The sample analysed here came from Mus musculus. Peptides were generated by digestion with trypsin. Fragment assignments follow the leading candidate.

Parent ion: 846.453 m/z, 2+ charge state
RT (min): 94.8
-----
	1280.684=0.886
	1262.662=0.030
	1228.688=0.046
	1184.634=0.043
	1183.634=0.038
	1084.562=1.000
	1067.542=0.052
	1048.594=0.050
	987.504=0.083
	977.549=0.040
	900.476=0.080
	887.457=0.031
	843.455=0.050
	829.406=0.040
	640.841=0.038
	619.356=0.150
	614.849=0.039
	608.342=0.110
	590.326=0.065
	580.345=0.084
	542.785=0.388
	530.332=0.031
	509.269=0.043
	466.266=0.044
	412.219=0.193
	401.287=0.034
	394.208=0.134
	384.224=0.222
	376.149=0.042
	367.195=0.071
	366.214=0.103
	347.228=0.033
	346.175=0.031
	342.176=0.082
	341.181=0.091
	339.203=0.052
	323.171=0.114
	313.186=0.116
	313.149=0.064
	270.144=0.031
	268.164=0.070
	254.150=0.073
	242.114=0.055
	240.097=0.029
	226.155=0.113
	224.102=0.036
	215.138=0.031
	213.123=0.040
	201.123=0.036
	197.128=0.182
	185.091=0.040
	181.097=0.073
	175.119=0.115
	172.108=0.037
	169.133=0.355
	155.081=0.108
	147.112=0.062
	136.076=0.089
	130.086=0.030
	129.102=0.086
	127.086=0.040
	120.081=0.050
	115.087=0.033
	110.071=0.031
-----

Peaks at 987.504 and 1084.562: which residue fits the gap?
A difference of 97.058 is observed; it matches proline (P), residue mass 97.053.

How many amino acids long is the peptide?
The peptide is 17 residues long.

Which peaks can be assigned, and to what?
175.12 is y1; 401.29 is y3; 530.33 is y4; 843.46 is y7; 900.48 is y8; 987.50 is y9; 1084.56 is y10; 542.79 is y10++; 1183.63 is y11; 1280.68 is y12; 640.84 is y12++; 313.15 is b4; 412.22 is b5; 509.27 is b6; 608.34 is b7; 1067.54 is y10-NH3; 1262.66 is y12-H2O; 394.21 is b5-H2O; 590.33 is b7-H2O; 384.22 is a5; 580.35 is a7; 127.09 is int. GP-CO; 155.08 is int. GP; 169.13 is int. PV-CO; 185.09 is int. PS; 197.13 is int. PV; 224.10 is int. SGP-H2O; 242.11 is int. SGP; 254.15 is int. GPV; 341.18 is int. SGPV; 1184.63 is y11 13C

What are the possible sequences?
  ASGPVPVPSGPSEELLR | 99%

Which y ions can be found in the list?
y1, y3, y4, y7, y8, y9, y10, y11 and y12.

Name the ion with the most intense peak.
m/z 1084.562: y10, the last 10 residues (PSGPSEELLR), charge 1+.